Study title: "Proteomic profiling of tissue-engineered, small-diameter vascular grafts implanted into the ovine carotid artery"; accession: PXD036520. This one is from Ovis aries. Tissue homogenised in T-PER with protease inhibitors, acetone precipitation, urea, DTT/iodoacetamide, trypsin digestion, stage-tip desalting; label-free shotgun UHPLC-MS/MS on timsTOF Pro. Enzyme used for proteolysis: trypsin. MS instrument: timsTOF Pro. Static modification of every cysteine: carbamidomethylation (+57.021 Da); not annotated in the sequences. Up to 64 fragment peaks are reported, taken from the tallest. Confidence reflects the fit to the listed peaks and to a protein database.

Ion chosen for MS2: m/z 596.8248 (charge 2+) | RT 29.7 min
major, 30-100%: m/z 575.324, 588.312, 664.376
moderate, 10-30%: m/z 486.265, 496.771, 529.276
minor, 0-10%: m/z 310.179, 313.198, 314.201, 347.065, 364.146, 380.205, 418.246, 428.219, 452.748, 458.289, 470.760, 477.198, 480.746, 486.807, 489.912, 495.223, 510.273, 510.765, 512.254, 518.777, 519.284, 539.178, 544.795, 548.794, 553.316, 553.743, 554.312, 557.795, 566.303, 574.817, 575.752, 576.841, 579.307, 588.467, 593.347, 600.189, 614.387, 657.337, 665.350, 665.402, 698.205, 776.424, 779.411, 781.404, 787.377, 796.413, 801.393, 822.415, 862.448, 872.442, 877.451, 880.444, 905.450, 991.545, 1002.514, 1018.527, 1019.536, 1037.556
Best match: [+43.0058]-IRTDAGFTLR (prob. 0.70)
Measured neutral mass: 1191.635 Da
Annotated peaks: y5-H2O = 575.324, p-NH3(2+) = 588.312, y6 = 664.376, b4 = 529.276, y9-NH3 = 1019.536, b9 = 1018.527, y8 = 880.444, b8 = 905.450, y4-NH3 = 519.284, y9-NH3(2+) = 510.273, y7 = 779.411, b6 = 657.337, y9(2+) = 518.777, b7-NH3 = 787.377, b2 = 313.198, y5 = 593.347, b4-NH3 = 512.254, y8-H2O = 862.448, a8 = 877.451